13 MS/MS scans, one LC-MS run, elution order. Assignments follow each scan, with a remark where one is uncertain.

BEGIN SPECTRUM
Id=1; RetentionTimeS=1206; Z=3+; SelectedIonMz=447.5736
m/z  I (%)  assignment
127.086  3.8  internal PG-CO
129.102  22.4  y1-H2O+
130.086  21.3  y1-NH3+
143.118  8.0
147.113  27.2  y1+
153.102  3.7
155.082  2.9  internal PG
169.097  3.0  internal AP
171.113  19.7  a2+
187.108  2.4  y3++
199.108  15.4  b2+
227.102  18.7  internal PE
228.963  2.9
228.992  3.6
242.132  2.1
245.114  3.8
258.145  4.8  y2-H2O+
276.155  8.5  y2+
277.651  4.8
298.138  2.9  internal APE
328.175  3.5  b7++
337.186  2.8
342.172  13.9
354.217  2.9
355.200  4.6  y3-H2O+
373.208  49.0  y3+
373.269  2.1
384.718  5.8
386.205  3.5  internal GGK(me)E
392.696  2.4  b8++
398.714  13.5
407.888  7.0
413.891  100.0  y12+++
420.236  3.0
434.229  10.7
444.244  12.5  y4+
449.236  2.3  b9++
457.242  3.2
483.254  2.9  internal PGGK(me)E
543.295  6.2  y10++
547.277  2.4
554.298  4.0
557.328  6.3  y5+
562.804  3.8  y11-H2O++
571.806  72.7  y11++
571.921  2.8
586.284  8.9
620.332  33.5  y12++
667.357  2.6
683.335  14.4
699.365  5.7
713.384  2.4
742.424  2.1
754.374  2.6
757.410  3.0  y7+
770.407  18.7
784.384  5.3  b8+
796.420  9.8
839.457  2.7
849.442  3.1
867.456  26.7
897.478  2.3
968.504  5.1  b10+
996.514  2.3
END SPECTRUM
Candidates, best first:
#1 TPGGK(me)EAELAPEK - fair, 65%
#2 TPGGKE(me)AELAPEK - speculative, 25%

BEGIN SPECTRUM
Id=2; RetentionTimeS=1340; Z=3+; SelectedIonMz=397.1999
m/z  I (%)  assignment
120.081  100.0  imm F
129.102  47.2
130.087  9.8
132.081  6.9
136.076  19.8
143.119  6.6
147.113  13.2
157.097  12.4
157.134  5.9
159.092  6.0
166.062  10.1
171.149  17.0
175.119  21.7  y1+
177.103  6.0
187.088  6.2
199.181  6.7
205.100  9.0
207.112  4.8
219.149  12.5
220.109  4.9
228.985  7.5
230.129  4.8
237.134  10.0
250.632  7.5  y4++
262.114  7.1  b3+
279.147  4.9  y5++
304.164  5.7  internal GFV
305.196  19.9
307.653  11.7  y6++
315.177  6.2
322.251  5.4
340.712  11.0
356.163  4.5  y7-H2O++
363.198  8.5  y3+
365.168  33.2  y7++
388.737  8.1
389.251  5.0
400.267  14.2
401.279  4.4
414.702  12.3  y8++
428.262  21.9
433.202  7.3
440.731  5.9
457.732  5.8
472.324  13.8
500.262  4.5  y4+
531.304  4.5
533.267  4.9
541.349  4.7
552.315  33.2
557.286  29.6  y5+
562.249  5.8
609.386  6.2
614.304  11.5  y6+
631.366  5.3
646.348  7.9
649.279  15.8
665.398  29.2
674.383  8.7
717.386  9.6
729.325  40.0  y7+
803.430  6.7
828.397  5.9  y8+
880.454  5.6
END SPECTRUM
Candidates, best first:
#1 GGFVVDGGHSTR selected as M+1 - good, 90%
Molecular formula: C50H77N17O17
Calculated monoisotopic mass: 1187.5683 Da

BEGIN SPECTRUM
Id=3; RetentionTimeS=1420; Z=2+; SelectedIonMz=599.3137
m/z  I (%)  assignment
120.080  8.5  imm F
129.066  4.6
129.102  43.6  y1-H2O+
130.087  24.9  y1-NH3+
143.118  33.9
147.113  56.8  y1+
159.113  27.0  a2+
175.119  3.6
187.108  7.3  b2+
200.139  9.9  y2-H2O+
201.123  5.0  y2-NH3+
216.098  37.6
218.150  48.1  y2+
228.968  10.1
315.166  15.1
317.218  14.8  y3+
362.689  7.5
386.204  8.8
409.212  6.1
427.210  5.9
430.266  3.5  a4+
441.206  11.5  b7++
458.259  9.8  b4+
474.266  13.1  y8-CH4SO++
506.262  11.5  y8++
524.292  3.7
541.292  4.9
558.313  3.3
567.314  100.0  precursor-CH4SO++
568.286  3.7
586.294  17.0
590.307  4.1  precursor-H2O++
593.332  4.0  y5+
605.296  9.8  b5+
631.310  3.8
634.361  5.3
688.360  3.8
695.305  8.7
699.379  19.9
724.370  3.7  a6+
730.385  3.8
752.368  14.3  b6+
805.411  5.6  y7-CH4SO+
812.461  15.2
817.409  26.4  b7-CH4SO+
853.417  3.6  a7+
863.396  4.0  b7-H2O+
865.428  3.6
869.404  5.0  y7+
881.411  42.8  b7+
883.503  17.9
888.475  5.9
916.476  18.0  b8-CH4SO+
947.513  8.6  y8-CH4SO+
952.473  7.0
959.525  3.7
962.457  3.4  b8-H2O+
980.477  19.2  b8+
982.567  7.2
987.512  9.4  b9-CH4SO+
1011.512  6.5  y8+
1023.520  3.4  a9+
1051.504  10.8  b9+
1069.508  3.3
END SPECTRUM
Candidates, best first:
#1 SVK(me)EM(ox)FEVAK - good, 90%
Molecular formula: C53H88N12O17S
Calculated monoisotopic mass: 1196.6111 Da

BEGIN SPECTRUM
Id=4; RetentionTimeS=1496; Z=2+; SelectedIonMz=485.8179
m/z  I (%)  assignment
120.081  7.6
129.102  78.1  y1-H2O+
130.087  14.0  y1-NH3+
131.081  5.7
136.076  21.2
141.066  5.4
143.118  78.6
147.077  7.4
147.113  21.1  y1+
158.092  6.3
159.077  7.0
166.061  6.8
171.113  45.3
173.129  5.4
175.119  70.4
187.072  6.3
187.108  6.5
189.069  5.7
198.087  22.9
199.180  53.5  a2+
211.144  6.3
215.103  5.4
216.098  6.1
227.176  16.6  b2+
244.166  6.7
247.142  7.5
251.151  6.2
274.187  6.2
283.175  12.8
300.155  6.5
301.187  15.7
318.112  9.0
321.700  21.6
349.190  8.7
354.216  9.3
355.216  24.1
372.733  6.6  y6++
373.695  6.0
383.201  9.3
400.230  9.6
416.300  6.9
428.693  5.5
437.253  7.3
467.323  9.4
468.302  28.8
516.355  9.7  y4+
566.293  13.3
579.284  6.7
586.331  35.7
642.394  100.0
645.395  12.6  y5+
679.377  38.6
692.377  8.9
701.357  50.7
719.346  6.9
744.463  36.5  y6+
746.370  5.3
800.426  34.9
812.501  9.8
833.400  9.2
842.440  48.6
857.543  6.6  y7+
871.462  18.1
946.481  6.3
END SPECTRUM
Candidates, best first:
#1 IIVEIK(me)NK - speculative, 35%
#2 something unlisted - fair, 65%

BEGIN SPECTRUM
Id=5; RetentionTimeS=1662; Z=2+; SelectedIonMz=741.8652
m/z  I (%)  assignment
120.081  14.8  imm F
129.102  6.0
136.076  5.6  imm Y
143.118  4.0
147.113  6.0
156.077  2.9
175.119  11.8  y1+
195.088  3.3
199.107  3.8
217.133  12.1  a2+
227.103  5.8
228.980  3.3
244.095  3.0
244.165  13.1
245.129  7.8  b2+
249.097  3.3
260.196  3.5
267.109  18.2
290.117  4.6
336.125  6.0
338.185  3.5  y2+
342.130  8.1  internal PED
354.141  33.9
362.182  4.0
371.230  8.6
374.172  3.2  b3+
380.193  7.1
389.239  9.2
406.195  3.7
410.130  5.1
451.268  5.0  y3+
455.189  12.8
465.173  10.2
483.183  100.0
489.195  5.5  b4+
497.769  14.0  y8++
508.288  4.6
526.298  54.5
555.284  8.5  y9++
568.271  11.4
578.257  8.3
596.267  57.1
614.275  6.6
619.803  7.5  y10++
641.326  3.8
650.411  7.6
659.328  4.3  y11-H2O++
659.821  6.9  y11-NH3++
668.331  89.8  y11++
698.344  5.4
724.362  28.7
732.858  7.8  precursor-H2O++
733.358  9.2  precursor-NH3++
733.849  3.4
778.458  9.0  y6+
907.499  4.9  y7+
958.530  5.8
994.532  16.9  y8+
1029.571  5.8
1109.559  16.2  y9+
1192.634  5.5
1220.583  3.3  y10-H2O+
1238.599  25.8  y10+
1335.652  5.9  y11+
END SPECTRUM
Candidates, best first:
#1 FPEDSEQGK(me)LYR - good, 85%
#2 something unlisted - speculative, 15%
Molecular formula: C66H99N17O22
Calculated monoisotopic mass: 1481.7151 Da

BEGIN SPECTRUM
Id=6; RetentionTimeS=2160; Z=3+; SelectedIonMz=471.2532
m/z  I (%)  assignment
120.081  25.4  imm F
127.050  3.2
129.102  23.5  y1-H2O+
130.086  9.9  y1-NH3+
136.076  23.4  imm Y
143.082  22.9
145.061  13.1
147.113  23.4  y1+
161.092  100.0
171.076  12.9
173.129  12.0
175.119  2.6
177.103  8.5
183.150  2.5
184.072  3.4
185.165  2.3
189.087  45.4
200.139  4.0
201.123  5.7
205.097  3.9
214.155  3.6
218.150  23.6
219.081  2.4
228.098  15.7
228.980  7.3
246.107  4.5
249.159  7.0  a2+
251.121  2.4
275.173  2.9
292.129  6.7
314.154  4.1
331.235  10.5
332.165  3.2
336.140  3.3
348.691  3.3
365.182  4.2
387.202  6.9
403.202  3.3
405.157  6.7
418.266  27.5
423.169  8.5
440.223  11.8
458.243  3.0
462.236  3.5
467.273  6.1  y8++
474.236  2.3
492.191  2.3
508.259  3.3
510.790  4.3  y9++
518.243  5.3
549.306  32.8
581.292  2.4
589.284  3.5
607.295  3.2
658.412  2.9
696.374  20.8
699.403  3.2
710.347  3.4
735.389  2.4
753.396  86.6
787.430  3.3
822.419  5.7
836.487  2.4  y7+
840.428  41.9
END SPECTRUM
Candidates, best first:
#1 YLDSPASK(me)EFLK - speculative, 30%
#2 YLDSPASKE(me)FLK - speculative, 10%
#3 something unlisted - tentative, 60%

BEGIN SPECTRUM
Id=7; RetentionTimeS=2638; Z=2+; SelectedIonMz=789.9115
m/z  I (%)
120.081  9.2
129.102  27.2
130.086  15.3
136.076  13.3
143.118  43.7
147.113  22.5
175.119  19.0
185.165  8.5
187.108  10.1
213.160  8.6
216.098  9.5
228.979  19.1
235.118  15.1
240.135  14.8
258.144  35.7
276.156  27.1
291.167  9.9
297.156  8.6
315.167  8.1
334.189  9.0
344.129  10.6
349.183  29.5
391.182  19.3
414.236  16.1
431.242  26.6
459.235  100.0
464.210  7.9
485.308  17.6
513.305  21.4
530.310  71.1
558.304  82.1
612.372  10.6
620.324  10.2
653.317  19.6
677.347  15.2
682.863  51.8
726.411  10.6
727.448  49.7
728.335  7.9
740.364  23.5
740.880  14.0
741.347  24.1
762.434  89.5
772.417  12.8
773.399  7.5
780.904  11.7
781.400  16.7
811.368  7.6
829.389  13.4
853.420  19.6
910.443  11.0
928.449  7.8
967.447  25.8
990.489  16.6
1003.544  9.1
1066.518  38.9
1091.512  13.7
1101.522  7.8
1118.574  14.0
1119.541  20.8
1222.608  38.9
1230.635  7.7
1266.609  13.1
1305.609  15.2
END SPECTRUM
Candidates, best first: no reliable match

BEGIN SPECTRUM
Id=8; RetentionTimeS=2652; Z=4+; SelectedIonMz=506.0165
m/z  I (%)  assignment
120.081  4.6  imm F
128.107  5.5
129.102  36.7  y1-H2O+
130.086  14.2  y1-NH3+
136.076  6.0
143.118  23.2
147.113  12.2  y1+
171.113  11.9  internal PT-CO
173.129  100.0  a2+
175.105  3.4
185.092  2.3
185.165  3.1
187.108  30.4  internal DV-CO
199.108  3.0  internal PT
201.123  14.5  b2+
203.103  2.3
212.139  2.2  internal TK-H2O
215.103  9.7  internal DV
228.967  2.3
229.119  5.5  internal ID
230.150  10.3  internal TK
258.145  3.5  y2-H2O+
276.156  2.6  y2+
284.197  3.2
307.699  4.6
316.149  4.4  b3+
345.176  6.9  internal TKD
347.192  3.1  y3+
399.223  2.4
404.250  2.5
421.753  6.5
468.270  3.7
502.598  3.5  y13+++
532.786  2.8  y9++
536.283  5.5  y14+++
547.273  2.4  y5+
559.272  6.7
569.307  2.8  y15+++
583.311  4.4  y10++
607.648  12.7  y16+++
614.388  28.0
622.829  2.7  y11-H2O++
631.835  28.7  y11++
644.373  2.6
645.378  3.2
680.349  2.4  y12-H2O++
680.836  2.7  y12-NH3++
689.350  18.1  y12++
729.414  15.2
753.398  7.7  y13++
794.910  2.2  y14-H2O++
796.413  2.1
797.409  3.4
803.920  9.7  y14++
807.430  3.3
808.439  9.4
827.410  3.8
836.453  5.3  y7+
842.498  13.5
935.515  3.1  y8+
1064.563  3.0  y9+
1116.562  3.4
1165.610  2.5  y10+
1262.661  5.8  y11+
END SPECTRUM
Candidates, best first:
#1 SIDVTKDPTEVFK(me)AEAEK - good, 85%
#2 something unlisted - speculative, 15%
Molecular formula: C89H145N21O32
Calculated monoisotopic mass: 2020.0365 Da

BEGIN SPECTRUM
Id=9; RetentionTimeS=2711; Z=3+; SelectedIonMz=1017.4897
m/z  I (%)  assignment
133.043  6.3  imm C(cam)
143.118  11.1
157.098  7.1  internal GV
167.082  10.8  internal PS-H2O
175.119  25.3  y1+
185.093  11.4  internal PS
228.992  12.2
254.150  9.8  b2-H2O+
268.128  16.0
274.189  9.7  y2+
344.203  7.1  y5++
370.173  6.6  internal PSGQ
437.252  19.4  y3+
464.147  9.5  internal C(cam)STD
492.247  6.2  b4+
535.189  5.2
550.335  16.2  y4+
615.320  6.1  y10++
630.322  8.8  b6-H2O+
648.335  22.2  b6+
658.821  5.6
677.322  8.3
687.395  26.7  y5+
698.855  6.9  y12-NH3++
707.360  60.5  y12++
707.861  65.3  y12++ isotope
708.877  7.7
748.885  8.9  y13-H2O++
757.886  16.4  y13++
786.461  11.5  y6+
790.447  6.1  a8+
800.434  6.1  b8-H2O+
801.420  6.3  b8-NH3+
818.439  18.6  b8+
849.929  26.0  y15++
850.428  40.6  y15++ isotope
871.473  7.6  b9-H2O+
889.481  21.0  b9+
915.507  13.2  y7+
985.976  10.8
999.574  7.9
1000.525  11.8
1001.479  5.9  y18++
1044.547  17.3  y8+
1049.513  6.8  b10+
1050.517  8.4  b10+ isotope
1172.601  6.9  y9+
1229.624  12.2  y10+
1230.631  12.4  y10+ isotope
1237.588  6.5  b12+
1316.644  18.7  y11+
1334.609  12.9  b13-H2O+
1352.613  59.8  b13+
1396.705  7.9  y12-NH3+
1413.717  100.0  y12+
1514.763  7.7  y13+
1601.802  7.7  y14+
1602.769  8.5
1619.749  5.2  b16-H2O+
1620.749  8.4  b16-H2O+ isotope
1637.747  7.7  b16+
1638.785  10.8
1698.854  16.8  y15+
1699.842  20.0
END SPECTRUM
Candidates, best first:
#1 EK(me)GYGVGLAC(cam)STDPSTPSGQEEVHLYVR - fair, 65%
#2 E(me)KGYGVGLAC(cam)STDPSTPSGQEEVHLYVR - speculative, 20%

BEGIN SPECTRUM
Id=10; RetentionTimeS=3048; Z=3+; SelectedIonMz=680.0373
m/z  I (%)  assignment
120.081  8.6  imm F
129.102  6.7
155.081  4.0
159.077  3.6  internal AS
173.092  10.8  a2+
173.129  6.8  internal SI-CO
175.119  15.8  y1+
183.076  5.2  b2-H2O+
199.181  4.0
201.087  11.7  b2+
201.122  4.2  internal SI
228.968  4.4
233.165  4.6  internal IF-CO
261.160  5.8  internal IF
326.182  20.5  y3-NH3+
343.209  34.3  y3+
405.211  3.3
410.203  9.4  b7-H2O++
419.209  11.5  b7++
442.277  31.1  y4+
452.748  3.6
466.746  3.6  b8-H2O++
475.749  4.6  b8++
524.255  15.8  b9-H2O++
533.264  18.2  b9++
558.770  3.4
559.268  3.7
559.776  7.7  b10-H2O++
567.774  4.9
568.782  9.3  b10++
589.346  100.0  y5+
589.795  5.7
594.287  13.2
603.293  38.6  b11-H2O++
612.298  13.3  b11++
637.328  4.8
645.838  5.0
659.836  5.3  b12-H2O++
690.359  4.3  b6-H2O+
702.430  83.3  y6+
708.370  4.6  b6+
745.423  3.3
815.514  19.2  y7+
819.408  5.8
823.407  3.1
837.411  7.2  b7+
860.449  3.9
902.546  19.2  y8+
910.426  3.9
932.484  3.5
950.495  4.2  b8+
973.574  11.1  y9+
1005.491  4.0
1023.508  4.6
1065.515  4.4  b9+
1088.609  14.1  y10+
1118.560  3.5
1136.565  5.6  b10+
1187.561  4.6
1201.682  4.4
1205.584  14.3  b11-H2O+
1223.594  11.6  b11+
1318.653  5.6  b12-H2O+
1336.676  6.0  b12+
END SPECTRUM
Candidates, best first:
#1 EAVK(me)EHEIDASIIFVPAR - fair, 65%
#2 EAVKE(me)HEIDASIIFVPAR - speculative, 20%
#3 something unlisted - speculative, 15%

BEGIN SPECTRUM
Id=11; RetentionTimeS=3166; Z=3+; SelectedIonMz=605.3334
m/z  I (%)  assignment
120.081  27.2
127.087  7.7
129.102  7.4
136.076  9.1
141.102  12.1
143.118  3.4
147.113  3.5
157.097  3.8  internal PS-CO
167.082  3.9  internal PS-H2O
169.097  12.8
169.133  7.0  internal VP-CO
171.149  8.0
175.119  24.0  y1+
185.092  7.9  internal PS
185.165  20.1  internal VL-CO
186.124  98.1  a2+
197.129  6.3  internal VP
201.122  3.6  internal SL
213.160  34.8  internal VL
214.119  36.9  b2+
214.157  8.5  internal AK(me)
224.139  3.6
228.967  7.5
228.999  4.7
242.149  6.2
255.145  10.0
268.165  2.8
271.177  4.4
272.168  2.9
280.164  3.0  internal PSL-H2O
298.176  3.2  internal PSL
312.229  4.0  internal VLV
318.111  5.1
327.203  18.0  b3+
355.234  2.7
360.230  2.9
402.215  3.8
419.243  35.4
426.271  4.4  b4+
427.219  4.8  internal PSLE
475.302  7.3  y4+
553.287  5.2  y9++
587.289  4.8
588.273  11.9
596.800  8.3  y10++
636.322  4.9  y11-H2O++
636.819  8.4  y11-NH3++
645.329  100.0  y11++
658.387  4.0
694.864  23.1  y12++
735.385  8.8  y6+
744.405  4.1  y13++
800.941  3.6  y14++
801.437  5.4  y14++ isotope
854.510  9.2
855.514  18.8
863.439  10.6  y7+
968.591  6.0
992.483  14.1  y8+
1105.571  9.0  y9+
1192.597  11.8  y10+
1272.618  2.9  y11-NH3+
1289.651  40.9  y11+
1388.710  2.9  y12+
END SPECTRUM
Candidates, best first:
#1 NVLVVPSLEQMESAK(me)R - good, 85%
#2 something unlisted - speculative, 15%
Molecular formula: C78H136N22O25S
Calculated monoisotopic mass: 1812.9768 Da

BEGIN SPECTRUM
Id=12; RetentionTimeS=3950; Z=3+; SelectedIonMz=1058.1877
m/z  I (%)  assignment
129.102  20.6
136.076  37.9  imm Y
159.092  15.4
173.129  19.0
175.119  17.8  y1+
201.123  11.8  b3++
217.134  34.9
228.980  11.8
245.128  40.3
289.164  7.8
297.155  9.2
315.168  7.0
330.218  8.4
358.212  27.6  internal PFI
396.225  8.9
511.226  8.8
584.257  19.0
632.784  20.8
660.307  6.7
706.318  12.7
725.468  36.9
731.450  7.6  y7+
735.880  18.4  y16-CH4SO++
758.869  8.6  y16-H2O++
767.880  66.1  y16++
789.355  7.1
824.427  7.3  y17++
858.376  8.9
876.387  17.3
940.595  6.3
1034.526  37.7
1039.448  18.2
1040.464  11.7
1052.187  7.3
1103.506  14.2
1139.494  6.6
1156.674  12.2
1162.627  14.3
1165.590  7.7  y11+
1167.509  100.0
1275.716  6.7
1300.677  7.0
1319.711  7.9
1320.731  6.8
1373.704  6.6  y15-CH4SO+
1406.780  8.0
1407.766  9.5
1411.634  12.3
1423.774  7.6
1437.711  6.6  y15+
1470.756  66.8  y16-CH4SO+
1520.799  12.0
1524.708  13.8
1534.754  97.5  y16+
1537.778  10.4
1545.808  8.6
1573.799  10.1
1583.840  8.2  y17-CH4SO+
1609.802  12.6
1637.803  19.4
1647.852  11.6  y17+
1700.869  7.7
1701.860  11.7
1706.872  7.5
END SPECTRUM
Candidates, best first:
#1 RLMGADETYQ(deam)PFIIPGGGTSAM(ox)ESVASVLR selected as M+2 - tentative, 40%
#2 RLMGADETYQPFIIPGGGTSAM(ox)ESVASVLR selected as M+3 - speculative, 5%
#3 something unlisted - tentative, 55%

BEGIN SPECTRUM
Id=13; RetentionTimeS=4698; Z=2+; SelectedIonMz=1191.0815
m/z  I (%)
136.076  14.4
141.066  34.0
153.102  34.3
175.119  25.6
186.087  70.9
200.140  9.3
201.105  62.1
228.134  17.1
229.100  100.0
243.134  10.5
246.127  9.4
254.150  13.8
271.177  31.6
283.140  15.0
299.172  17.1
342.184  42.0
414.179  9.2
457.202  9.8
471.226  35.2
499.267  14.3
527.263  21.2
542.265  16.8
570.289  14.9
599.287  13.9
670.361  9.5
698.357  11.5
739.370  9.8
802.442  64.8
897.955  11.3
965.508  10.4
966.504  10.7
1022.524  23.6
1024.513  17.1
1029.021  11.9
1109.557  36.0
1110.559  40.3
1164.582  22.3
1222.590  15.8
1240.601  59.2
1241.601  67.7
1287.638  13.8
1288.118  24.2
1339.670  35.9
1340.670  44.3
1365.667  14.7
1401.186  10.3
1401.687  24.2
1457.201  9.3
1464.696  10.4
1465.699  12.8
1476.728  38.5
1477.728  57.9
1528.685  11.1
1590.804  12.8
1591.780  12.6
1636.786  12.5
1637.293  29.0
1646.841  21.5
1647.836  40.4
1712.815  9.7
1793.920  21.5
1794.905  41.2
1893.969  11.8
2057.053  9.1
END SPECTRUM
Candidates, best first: none found

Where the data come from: The sample: organism: Metallosphaera javensis; material: whole cells; treatment: none (host monoculture). Digestion protease: trypsin. MS/MS on Orbitrap Exploris 480, fragmentation by HCD.